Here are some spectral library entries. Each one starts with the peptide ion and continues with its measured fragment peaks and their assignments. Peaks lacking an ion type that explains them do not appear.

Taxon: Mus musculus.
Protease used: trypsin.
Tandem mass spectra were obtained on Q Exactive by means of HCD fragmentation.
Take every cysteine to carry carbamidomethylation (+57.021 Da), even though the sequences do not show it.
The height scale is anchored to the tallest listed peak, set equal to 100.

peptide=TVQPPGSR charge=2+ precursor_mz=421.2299
70.066	35	imm(P)
72.082	49	imm(V)
84.045	18	imm(Q-NH3)
101.071	61	imm(Q)
173.129	100	a2
175.119	15	y1
201.124	35	b2
208.616	19	y4^2+
257.143	12	y5^2+
312.167	49	y6-H2O^2+
329.183	11	b3
416.226	31	y4
513.279	75	y5
624.312	8	y6-NH3
641.336	24	y6
Confidence in the match: 99%

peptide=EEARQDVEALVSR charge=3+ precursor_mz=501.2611
175.120	71	y1
201.123	56	int. VE-CO
211.108	28	int. VE-H2O
229.120	22	int. VE
262.150	37	y2
361.219	81	y3
468.223	32	b4-H2O
474.304	56	y4
495.247	26	precursor-H2O^3+
545.344	88	y5
622.344	29	y11^2+
674.383	84	y6
711.306	100	b6-H2O
729.315	41	b6
810.373	28	b7-H2O
939.409	22	b8-H2O
Confidence in the match: 99%